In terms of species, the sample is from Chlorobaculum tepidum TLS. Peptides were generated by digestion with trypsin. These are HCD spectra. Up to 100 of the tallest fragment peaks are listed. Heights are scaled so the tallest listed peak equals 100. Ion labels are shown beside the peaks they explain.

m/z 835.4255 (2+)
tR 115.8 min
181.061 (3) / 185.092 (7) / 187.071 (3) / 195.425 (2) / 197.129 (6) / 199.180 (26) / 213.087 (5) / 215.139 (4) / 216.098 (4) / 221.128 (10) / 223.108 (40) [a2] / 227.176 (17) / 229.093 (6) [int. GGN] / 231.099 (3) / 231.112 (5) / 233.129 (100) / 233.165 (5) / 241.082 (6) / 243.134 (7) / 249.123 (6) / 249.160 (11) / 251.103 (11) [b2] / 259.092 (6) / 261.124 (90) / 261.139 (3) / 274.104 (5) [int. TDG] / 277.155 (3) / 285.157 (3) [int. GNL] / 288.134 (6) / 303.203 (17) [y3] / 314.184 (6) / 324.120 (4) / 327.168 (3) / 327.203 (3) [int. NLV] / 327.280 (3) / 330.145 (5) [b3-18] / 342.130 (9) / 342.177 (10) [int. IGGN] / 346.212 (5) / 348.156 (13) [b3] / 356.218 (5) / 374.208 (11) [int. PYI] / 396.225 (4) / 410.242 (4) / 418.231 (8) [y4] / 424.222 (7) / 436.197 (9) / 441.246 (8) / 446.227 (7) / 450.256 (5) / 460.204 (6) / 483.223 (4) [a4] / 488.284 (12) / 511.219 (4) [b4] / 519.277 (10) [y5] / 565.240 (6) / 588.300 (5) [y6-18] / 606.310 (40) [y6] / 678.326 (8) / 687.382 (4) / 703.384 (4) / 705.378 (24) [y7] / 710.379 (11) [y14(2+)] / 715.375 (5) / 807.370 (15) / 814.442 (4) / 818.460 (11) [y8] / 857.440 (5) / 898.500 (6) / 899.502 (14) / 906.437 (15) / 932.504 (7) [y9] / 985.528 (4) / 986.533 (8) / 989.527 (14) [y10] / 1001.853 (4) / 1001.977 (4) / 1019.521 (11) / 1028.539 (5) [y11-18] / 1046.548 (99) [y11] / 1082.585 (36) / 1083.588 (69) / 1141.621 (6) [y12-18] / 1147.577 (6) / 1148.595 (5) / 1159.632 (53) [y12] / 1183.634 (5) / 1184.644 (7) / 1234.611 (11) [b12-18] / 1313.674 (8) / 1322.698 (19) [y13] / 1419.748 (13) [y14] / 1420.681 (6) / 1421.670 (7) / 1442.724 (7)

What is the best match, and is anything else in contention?
1) SYPYIGGNLVSTDGVK (almost certain)
Likely also present: LIEETPSPVVDEALR/2 at m/z 834.45, with b2 227.176, b3 356.218, y4 488.284, y8 898.500, y9 985.528, y10 1082.585, y11 1183.634